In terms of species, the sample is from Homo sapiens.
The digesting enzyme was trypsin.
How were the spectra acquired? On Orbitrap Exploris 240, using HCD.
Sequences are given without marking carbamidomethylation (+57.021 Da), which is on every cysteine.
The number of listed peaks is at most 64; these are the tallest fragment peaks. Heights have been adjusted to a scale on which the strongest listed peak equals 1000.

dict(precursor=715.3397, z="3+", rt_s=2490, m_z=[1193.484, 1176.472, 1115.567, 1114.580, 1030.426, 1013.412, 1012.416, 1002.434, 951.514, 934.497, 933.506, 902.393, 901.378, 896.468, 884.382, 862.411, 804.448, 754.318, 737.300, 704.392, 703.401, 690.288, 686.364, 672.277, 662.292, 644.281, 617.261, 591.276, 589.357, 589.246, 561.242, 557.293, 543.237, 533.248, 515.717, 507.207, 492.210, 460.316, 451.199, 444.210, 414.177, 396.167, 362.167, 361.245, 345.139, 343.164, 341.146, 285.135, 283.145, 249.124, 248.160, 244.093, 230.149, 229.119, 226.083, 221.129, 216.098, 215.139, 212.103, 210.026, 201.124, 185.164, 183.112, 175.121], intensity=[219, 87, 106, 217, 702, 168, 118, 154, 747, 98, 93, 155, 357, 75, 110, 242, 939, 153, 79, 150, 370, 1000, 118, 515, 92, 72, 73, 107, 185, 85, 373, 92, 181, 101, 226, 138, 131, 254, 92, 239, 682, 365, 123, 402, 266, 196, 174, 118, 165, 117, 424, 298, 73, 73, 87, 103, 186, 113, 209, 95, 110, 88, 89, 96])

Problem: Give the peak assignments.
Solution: 248.160 (y2) | 361.245 (y3) | 460.316 (y4) | 589.357 (y5) | 703.401 (y6) | 804.448 (y7) | 951.514 (y8) | 1114.580 (y9) | 414.177 (b3) | 561.242 (b4) | 690.288 (b5) | 901.378 (b7) | 451.199 (b7++) | 1030.426 (b8) | 515.717 (b8++) | 1193.484 (b9) | 230.149 (y2-H2O) | 686.364 (y6-NH3) | 933.506 (y8-H2O) | 934.497 (y8-NH3) | 396.167 (b3-H2O) | 543.237 (b4-H2O) | 672.277 (b5-H2O) | 1012.416 (b8-H2O) | 1013.412 (b8-NH3) | 507.207 (b8-NH3++) | 1176.472 (b9-NH3) | 249.124 (a2) | 533.248 (a4) | 662.292 (a5) | 1002.434 (a8) | 201.124 (internal EV-CO) | 212.103 (internal PN) | 215.139 (internal LT) | 216.098 (internal TN) | 226.083 (internal NE-H2O) | 229.119 (internal EV) | 244.093 (internal NE) | 285.135 (internal FH) | 341.146 (internal EPN) | 343.164 (internal NEV) | 345.139 (internal TNE) | 444.210 (internal TNEV) | 492.210 (internal FTNE)

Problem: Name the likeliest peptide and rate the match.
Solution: EFHFEPNEYFTNEVLTK
Estimated confidence: 0.99
Other candidates: none in contention

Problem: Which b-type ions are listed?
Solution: b3, b4, b5, b7, b8 and b9.

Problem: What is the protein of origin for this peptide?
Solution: Nucleosome assembly protein 1-like 1 (NAP1L1, P55209), residues 215 to 231.

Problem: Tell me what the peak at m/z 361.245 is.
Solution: Peak at m/z 361.245, assigned y3: the last 3 residues (LTK), charge 1+.

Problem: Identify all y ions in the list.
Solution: y2, y3, y4, y5, y6, y7, y8 and y9.